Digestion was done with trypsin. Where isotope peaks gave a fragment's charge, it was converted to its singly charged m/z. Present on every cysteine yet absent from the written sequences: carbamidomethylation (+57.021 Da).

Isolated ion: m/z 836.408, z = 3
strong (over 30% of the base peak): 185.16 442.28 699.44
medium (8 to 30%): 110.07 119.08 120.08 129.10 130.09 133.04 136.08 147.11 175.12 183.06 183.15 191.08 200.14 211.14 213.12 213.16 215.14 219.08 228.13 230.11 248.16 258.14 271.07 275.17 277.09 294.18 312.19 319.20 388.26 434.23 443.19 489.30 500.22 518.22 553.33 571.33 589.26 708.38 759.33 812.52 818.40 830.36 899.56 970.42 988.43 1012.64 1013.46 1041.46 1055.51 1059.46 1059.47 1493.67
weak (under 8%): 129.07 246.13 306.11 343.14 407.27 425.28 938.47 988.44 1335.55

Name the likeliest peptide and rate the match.
M(ox)AFQHQAGTAM(ox)ECLSIPITLQK
Probability: 99%

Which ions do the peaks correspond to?
m/z 147.11: y1
m/z 275.17: y2
m/z 388.26: y3
m/z 489.30: y4
m/z 699.44: y6
m/z 812.52: y7
m/z 899.56: y8
m/z 1012.64: y9
m/z 219.08: b2
m/z 759.33: b6
m/z 830.36: b7
m/z 988.43: b9
m/z 1059.47: b10
m/z 1335.55: b12
m/z 129.10: y1-H2O
m/z 130.09: y1-NH3
m/z 258.14: y2-NH3
m/z 970.42: b9-H2O
m/z 1041.46: b10-H2O
m/z 191.08: a2
m/z 129.07: int. AG
m/z 183.15: int. IP-CO
m/z 211.14: int. IP
m/z 215.14: int. IT
m/z 230.11: int. AGT
m/z 277.09: int. M(ox)E
m/z 294.18: int. PIT-H2O
m/z 312.19: int. PIT
m/z 425.28: int. IPIT
m/z 553.33: int. PITLQ
m/z 110.07: immonium H
m/z 120.08: immonium F
m/z 133.04: immonium C(cam)

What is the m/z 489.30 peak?
The peak at m/z 489.30 comes from y4, that is, the last 4 residues (TLQK), charge 1+.